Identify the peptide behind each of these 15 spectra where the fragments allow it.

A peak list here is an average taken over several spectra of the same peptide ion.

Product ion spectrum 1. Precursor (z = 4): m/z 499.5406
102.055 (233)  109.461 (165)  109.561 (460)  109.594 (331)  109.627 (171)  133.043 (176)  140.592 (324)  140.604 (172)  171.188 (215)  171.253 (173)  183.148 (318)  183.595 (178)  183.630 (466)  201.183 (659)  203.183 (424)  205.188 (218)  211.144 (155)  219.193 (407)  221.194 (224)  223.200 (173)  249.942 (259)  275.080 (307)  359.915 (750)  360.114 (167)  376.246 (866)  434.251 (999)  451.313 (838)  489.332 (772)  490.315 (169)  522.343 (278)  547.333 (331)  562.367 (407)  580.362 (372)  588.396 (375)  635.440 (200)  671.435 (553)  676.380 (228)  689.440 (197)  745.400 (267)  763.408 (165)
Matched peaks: 451.313 is y1 | 522.343 is y2 | 635.440 is y3 | 434.251 is b1 | 547.333 is b2 | 676.380 is b3 | 763.408 is b4 | 745.400 is b4-18 | 102.055 is imm(E) | 133.043 is imm(C(cam))
Call: (+304.21)-ELESIC(+57.02)NPIIAK(+304.21)
Chance of being right: 99%

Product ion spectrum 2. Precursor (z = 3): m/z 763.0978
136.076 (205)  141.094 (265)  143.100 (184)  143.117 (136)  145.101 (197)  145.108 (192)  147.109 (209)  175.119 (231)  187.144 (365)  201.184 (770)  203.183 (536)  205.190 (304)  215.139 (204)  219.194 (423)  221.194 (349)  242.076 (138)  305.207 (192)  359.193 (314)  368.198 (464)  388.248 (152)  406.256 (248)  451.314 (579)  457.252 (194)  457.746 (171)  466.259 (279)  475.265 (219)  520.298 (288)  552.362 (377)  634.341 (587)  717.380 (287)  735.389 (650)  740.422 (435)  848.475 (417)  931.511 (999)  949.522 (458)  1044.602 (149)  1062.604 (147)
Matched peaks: 451.314 is y1 | 552.362 is y2 | 740.422 is y4 | 406.256 is b1 | 520.298 is b2 | 634.341 is b3 | 735.389 is b4 | 848.475 is b5 | 949.522 is b6 | 1062.604 is b7 | 717.380 is b4-18 | 931.511 is b6-18 | 1044.602 is b7-18 | 187.144 is internal-TL-28 | 215.139 is internal-TL | 305.207 is whole tag
Call: (+304.21)-TNNTLTIIDSGIGMTK(+304.21)
Chance of being right: 99%

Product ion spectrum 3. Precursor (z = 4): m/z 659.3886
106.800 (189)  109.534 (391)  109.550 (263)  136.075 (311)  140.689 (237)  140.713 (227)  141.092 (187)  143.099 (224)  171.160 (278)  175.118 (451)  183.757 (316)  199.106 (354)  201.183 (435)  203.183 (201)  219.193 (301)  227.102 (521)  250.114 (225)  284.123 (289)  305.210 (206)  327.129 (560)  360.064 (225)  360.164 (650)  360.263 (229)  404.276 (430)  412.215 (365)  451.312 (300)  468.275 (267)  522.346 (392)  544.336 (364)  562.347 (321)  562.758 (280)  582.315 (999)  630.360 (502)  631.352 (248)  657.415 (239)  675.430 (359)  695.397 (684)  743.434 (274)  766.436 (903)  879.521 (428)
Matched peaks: 451.312 is y1 | 522.346 is y2 | 468.275 is b1 | 582.315 is b2 | 695.397 is b3 | 766.436 is b4 | 879.521 is b5 | 284.123 is internal-GPE | 327.129 is internal-PGDG | 136.075 is imm(Y) | 305.210 is whole tag
Call: (+304.21)-YNIALLPGDGIGPEVISVAK(+304.21)
Chance of being right: 90%

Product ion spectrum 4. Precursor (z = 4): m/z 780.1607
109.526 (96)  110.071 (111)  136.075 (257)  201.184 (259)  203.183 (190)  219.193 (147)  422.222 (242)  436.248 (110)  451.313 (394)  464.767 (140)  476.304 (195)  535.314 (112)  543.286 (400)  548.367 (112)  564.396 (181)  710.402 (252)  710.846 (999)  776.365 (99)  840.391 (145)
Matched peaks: 451.313 is y1 | 564.396 is y2 | 436.248 is b1 | 535.314 is b2 | 422.222 is b5^2 | 543.286 is b7^2 | 710.846 is b10^2 | 776.365 is b11^2 | 840.391 is b12^2 | 110.071 is imm(H) | 136.075 is imm(Y)
Call: (+304.21)-MVHNGIEYGDMQLIAEAYDVLK(+304.21)
Chance of being right: 90%

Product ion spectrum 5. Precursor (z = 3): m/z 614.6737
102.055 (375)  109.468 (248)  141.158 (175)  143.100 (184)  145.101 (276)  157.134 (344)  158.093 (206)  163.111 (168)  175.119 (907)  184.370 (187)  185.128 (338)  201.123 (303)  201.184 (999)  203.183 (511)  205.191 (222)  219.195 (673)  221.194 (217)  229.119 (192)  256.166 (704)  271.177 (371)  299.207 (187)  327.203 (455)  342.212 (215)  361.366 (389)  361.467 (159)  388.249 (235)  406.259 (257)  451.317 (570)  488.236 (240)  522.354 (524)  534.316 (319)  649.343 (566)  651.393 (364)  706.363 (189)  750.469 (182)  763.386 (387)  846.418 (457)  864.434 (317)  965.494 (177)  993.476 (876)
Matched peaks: 451.317 is y1 | 522.354 is y2 | 651.393 is y3 | 750.469 is y4 | 406.259 is b1 | 534.316 is b2 | 649.343 is b3 | 706.363 is b4 | 763.386 is b5 | 864.434 is b6 | 993.476 is b7 | 846.418 is b6-18 | 965.494 is a7 | 102.055 is imm(E)
Call: (+304.21)-TQDGGTEVVEAK(+304.21)
Chance of being right: 99%

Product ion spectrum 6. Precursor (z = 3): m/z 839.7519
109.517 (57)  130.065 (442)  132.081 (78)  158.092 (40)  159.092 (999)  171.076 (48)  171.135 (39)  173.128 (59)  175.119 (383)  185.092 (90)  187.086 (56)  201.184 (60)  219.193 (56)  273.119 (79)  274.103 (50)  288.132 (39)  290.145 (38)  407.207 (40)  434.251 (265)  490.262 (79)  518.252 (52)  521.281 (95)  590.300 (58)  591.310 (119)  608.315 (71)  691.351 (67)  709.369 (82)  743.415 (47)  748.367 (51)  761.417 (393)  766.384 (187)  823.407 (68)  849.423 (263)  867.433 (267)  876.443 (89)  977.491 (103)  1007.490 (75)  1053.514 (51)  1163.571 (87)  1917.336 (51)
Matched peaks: 175.119 is y1 | 290.145 is y2 | 490.262 is y4 | 591.310 is y5 | 761.417 is y7 | 876.443 is y8 | 977.491 is y9 | 1163.571 is y10 | 434.251 is b1 | 521.281 is b2 | 608.315 is b3 | 709.369 is b4 | 766.384 is b5 | 867.433 is b6 | 1053.514 is b7 | 158.092 is y1-17 | 273.119 is y2-17 | 743.415 is y7-18 | 590.300 is b3-18 | 691.351 is b4-18 | 748.367 is b5-18 | 849.423 is b6-18 | 274.103 is internal-TDG | 288.132 is internal-TW | 159.092 is imm(W)
Call: (+304.21)-ESSTGTWTTVWTDGLTSLDR
Chance of being right: 99%

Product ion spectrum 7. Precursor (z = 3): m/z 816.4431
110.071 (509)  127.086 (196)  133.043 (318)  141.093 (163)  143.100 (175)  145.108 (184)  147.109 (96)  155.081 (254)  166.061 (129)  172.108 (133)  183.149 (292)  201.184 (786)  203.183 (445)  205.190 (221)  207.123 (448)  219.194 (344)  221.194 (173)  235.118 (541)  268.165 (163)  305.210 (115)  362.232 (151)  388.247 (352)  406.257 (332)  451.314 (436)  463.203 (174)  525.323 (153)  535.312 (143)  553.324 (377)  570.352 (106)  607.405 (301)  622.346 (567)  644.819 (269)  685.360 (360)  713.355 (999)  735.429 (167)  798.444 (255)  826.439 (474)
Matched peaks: 451.314 is y1 | 607.405 is y3 | 406.257 is b1 | 553.324 is b2 | 713.355 is b3 | 826.439 is b4 | 644.819 is b10^2 | 535.312 is b2-18 | 685.360 is a3 | 798.444 is a4 | 268.165 is internal-GPI | 463.203 is internal-PHGGGG | 110.071 is imm(H) | 133.043 is imm(C(cam)) | 305.210 is whole tag
Call: (+304.21)-TFC(+57.02)IPHGGGGPGMGPIGVK(+304.21)
Chance of being right: 90%

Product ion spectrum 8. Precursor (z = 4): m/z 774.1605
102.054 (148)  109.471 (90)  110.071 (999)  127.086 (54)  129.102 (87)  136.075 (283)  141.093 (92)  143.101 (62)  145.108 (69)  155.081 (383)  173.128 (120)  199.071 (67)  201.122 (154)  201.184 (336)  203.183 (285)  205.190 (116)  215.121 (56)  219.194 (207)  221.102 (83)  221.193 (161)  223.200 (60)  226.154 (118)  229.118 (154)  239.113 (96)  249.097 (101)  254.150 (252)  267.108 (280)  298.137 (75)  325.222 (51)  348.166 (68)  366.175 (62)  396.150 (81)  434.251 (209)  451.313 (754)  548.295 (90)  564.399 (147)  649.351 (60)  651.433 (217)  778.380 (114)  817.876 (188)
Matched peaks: 451.313 is y1 | 564.399 is y2 | 651.433 is y3 | 434.251 is b1 | 548.295 is b2 | 649.351 is b3 | 778.380 is b4 | 817.876 is b12^2 | 127.086 is internal-PG-28 | 155.081 is internal-PG | 173.128 is internal-SL-28 | 201.122 is internal-SL | 229.118 is internal-EV | 239.113 is internal-EH-28 | 249.097 is internal-EH-18 | 254.150 is internal-VPG | 267.108 is internal-EH | 348.166 is internal-HEV-18 | 366.175 is internal-HEV | 396.150 is internal-EHE | 102.054 is imm(E) | 110.071 is imm(H) | 136.075 is imm(Y)
Call: (+304.21)-ENTEGEYAGLEHEVVPGVVESLK(+304.21)
Chance of being right: 90%

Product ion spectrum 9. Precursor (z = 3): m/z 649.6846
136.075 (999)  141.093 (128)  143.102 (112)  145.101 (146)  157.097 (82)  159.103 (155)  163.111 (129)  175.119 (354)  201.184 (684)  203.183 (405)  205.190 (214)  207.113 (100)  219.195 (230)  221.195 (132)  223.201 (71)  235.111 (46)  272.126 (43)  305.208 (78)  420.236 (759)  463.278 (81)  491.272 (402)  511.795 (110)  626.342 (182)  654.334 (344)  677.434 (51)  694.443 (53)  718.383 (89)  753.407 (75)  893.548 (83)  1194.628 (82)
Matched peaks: 175.119 is y1 | 694.443 is y3 | 893.548 is y5 | 511.795 is y6^2 | 1194.628 is y8 | 420.236 is b1 | 491.272 is b2 | 654.334 is b3 | 753.407 is b4 | 463.278 is a2 | 626.342 is a3 | 157.097 is internal-VG | 272.126 is internal-VGD | 136.075 is imm(Y) | 305.208 is whole tag
Call: (+304.21)-DAYVGDEAQSK(+304.21)R
Chance of being right: 99%

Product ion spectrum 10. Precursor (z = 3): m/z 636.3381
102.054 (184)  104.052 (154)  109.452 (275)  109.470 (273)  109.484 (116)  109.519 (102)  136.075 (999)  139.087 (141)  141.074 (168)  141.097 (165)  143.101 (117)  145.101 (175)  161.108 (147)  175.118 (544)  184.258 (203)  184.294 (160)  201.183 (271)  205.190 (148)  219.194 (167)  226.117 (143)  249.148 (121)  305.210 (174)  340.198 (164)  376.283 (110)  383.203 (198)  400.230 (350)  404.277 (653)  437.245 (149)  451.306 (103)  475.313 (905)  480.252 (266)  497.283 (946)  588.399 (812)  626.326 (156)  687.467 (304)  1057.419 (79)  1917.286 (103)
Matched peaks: 175.118 is y1 | 400.230 is y4 | 497.283 is y5 | 249.148 is y5^2 | 626.326 is y6 | 404.277 is b1 | 475.313 is b2 | 588.399 is b3 | 687.467 is b4 | 383.203 is y4-17 | 480.252 is y5-17 | 376.283 is a1 | 226.117 is internal-PGA | 102.054 is imm(E) | 104.052 is imm(M) | 136.075 is imm(Y) | 305.210 is whole tag
Call: (+304.21)-VALVYGQMN(+0.98)EPPGAR
Chance of being right: 75%
Competing matches: (+304.21)-VALVYGQ(+0.98)MNEPPGAR (20%)

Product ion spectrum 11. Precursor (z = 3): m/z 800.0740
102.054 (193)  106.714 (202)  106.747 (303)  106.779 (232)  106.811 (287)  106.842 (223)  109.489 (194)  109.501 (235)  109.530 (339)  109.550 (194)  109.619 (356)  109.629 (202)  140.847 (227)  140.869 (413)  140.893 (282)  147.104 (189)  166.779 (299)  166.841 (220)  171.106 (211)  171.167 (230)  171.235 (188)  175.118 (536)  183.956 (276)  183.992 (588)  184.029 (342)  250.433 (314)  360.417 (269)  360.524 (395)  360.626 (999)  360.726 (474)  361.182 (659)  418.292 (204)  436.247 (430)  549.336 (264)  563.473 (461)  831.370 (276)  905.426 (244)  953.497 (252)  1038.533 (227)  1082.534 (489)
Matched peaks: 175.118 is y1 | 361.182 is y3 | 905.426 is y9 | 436.247 is b1 | 549.336 is b2 | 953.497 is b6 | 1082.534 is b7 | 102.054 is imm(E)
Call: (+304.21)-MISTSEEIAQVGTISAN(+0.98)GER
Chance of being right: 90%

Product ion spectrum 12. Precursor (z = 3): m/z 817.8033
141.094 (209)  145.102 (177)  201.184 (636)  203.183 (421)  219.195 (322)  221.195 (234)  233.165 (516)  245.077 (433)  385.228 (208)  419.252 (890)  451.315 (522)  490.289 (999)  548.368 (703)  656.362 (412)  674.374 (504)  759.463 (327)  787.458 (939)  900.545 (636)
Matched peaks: 451.315 is y1 | 548.368 is y2 | 419.252 is b1 | 490.289 is b2 | 674.374 is b4 | 787.458 is b5 | 900.545 is b6 | 656.362 is b4-18 | 759.463 is a5 | 245.077 is internal-DE
Call: (+304.21)-NAPSIIFIDEIDSIAPK(+304.21)
Chance of being right: 90%

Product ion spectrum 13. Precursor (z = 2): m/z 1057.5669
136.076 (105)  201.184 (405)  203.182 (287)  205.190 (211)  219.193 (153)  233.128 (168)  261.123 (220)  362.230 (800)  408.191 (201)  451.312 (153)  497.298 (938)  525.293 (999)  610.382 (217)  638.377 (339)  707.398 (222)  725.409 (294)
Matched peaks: 451.312 is y1 | 362.230 is b1 | 525.293 is b2 | 638.377 is b3 | 725.409 is b4 | 707.398 is b4-18 | 497.298 is a2 | 610.382 is a3 | 233.128 is internal-PY-28 | 261.123 is internal-PY | 408.191 is internal-PYF | 136.076 is imm(Y)
Call: (+304.21)-GYISPYFVTDSEK(+304.21)
Chance of being right: 90%

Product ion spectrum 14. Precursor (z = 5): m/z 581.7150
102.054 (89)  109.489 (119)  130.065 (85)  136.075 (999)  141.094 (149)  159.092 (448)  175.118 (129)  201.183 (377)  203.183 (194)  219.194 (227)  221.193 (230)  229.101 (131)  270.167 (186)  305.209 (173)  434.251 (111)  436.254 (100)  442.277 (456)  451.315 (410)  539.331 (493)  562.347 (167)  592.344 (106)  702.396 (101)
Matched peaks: 175.118 is y1 | 442.277 is y4 | 539.331 is y5 | 270.167 is y5^2 | 702.396 is y6 | 592.344 is b5^2 | 229.101 is internal-PM | 102.054 is imm(E) | 136.075 is imm(Y) | 305.209 is whole tag
Call: (+304.21)-M(+15.99)TPTK(+304.21)PMVVETFSEYPPLGR
Chance of being right: 50%
Competing matches: (+304.21)-MTPTK(+304.21)PM(+15.99)VVETFSEYPPLGR (35%)

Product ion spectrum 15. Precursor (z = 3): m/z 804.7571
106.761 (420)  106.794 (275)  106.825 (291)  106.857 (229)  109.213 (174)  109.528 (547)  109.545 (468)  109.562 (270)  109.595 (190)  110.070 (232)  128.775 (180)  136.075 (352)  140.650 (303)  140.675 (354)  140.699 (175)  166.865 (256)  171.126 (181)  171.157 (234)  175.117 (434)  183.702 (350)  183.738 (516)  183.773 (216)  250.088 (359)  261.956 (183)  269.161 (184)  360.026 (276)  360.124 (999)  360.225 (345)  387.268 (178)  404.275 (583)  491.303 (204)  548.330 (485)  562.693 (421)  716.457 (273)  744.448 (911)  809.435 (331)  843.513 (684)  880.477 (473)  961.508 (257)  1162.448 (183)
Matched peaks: 175.117 is y1 | 387.268 is y3 | 404.275 is b1 | 491.303 is b2 | 548.330 is b3 | 744.448 is b5 | 843.513 is b6 | 716.457 is a5 | 136.075 is imm(Y)
Call: (+304.21)-VSGPVVVADGM(+15.99)AGAAMYELVR
Chance of being right: 50%
Competing matches: (+304.21)-VSGPVVVADGMAGAAM(+15.99)YELVR (35%)

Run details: Sample origin: Arabidopsis thaliana. The technique used to fragment the peptides was HCD.